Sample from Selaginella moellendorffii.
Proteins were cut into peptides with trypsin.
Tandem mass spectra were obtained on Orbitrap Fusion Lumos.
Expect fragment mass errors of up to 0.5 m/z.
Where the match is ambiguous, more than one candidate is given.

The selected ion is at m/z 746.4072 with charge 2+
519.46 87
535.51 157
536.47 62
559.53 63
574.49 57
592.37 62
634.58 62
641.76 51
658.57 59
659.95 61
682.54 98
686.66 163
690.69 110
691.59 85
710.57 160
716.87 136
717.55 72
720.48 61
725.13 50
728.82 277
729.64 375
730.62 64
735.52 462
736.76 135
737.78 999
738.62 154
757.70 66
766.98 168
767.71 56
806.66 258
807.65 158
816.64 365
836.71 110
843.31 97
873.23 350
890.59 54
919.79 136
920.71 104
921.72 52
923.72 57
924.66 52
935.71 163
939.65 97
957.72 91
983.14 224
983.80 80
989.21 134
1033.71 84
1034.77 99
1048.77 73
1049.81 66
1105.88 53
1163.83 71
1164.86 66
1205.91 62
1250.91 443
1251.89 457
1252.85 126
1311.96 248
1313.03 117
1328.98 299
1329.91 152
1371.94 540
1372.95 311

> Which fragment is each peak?
535.51 -> y4; 634.58 -> y5; 735.52 -> y6; 806.66 -> y7; 919.79 -> y8; 1048.77 -> y9; 1163.83 -> y10; 1250.91 -> y11; 686.66 -> b6; 757.70 -> b7; 957.72 -> b9; 717.55 -> y6-18; 939.65 -> b9-18; 1328.98 -> b12-17; 658.57 -> a6; 737.78 -> precursor-18^2; 536.47 -> y4+i; 807.65 -> y7+i; 1329.91 -> b12-17+i

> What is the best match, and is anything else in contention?
LQSDELATVQLFK
Assignment confidence: 0.99
Other candidates: none found

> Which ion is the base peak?
The identity of the m/z 737.78 peak is precursor-18^2: the whole peptide after loss of water.

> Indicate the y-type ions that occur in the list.
y4, y5, y6, y7, y8, y9, y10 and y11.